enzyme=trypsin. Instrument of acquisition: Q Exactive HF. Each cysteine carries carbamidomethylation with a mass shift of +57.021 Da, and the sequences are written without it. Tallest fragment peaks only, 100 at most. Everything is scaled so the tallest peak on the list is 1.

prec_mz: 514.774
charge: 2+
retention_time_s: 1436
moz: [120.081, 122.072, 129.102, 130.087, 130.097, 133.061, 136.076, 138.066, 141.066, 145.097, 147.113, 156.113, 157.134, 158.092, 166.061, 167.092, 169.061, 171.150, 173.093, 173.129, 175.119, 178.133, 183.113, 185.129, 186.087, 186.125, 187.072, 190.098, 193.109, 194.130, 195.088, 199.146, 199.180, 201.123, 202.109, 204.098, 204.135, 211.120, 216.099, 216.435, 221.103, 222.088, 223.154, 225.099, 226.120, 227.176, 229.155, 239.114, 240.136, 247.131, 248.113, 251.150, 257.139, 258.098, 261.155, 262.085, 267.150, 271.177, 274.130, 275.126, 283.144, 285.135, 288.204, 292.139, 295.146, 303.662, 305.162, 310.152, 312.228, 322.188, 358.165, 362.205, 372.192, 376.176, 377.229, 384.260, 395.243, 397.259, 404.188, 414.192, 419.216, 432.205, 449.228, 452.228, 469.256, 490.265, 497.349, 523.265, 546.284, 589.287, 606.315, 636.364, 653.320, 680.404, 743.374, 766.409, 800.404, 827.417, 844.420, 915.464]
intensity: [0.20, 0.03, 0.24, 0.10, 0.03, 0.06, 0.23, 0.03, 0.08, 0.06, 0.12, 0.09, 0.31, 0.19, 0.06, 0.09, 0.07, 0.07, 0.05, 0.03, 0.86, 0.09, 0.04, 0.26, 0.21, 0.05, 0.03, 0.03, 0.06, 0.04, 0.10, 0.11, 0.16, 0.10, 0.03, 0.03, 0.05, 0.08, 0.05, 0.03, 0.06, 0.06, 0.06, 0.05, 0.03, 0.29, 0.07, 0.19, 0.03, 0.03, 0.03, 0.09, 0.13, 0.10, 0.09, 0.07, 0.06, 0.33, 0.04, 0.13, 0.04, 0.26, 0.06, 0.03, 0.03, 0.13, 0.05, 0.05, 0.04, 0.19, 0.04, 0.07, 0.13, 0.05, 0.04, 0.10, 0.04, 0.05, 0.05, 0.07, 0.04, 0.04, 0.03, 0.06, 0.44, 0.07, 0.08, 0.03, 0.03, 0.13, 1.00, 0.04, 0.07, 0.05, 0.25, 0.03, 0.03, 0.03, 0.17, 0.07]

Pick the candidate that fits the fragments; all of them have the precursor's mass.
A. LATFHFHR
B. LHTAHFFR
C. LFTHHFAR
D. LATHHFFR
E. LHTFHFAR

Best fit: D
b and y ions with a match: 6 for A, 7 for B, 4 for C, 10 for D and 3 for E.

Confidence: very strong, 99%
Ion assignments:
* 120.081 = imm F
* 145.097 = int AT-CO
* 157.134 = a2
* 158.092 = y1-NH3
* 173.093 = int AT
* 175.119 = y1
* 185.129 = b2
* 211.120 = int TH-CO
* 221.103 = int TH-H2O
* 239.114 = int TH
* 247.131 = int HH-CO
* 257.139 = int HF-CO
* 275.126 = int HH
* 285.135 = int HF
* 292.139 = int ATH-H2O
* 295.146 = y4-NH3^2
* 303.662 = y4^2
* 305.162 = y2-NH3
* 310.152 = int ATH
* 322.188 = y2
* 358.165 = int THH-H2O
* 372.192 = y5^2
* 376.176 = int THH
* 432.205 = int HFF
* 449.228 = y7-H2O^2
* 452.228 = y3-NH3
* 469.256 = y3
* 589.287 = y4-NH3
* 606.315 = y4
* 743.374 = y5
* 844.420 = y6
* 915.464 = y7